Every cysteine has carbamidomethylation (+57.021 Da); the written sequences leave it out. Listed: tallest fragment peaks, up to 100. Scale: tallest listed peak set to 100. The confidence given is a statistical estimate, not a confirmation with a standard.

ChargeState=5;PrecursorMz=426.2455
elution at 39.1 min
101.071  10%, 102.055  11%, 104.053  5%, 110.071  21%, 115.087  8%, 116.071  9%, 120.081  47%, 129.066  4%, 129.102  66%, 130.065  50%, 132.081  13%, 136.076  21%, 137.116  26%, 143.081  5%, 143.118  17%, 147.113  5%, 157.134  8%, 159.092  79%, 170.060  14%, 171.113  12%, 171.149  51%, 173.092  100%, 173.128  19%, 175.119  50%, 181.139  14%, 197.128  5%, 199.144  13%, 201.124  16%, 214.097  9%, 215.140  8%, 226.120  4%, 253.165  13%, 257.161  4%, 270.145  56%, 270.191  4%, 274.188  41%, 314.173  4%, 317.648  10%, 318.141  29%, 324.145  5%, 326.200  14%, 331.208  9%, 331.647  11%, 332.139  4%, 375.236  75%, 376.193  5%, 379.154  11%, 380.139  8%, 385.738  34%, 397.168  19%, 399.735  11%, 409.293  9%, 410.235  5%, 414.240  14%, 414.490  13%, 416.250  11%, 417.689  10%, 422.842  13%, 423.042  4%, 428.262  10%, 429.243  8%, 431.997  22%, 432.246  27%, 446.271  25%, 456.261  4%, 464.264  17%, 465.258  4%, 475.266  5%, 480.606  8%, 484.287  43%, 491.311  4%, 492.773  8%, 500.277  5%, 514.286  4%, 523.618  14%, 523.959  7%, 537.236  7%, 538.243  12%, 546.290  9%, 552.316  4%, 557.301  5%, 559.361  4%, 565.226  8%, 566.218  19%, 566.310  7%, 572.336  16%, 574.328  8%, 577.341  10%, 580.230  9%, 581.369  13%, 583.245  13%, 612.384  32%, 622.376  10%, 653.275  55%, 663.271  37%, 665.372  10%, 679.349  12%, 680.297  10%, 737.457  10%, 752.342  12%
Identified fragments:
175.119  y1 +R
274.188  y2 +V
375.236  y3 +T
446.271  y4 +A
559.361  y5 +L
572.336  y10^2
665.372  y11^2 +W
270.191  b2 +LR
484.287  b4 +VD
612.384  b5 +K
399.735  b6^2 +W
492.773  b7^2 +W
480.606  b11^3
523.618  b12^3 +E
257.161  y2-NH3
428.262  y4-H2O
429.243  y4-NH3
253.165  b2-NH3
422.842  prec-NH3^5
314.173  internal-ELA
102.055  Imm-E
159.092  Imm-W
423.042  prec-NH3^5 13C
Top hit: LRVDKWWGNRKELATVR
Match confidence: very strong
Formula: C96H155N31O24
Calculated mass: 2126.1861 Da
Intensity explained: 29%
Backbone bonds with an ion: 11 of 16
Source protein: Large ribosomal subunit protein uL6 (RPL9, P32969)
Observed mass: 2126.191 Da
Order not shown by the fragments: L1-R2, V3-D4, G8-K11

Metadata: The sample comes from Homo sapiens. Conditions of this sample: strain: MCF-7; material: cell lysate; method: SILAC, Q Exactive; silac pair: MCF-7 vs MCF-7 control. Proteolysis: trypsin. Precursors were fragmented using HCD.